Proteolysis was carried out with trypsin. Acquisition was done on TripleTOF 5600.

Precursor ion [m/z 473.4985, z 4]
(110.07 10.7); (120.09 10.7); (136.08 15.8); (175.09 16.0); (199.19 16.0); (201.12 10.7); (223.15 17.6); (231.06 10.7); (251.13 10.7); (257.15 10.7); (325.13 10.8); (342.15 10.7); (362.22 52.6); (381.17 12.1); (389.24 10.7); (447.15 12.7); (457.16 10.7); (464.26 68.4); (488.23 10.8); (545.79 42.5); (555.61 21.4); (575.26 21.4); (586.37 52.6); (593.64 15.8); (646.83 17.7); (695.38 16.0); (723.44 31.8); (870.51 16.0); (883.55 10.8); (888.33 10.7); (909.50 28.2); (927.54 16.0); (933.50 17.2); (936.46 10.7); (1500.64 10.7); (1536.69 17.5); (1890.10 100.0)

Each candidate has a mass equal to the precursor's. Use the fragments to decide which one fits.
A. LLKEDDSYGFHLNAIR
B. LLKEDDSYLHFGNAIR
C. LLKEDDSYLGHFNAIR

Option A, LLKEDDSYGFHLNAIR.

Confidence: 99%
What each peak is:
586.37,y5
723.44,y6
362.22,y6^2+
870.51,y7
464.26,y8^2+
545.79,y9^2+
646.83,y11^2+
1536.69,y13
555.61,y14^3+
110.07,immonium H